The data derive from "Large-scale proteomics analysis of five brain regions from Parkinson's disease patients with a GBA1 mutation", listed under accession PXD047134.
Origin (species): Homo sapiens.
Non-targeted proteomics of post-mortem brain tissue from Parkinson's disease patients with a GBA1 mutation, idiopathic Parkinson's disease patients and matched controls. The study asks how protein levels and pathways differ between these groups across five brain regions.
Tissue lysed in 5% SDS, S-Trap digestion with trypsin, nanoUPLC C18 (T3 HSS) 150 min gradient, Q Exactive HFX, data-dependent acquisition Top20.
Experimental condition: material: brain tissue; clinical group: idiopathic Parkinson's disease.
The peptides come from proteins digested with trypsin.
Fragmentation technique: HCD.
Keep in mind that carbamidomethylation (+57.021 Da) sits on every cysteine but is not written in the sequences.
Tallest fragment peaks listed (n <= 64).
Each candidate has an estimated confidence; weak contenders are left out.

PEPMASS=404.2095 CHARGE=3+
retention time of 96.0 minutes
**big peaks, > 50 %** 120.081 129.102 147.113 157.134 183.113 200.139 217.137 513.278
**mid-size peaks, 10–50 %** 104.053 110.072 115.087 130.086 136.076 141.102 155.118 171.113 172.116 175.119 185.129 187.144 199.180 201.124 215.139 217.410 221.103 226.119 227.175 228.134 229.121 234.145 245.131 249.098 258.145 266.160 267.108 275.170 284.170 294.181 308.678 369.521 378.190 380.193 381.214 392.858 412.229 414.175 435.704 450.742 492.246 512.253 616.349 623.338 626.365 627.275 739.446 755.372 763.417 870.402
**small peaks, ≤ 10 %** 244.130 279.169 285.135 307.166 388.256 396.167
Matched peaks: {"147.113": "y1 +K", "234.145": "y2 +S", "381.214": "y3 +F", "512.253": "y4 +M", "627.275": "y5 +D", "755.372": "y6 +K", "378.190": "y6^2", "870.402": "y7 +D", "435.704": "y7^2", "492.246": "y8^2 +L", "228.134": "b2 +NL", "129.102": "y1-18", "130.086": "y1-17", "200.139": "a2", "104.053": "immonium M", "120.081": "immonium F"}
Top hit: NLLDKDMFSK (prob. 99%)
Mods: none
Chemical formula: C53H87N13O17S
Monoisotopic mass: 1209.6064 Da
Bond coverage: 8 of 9
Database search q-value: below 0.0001
Protein match: Copine-5 (CPNE5, Q9HCH3)
Stretches of unproven order: N1-L2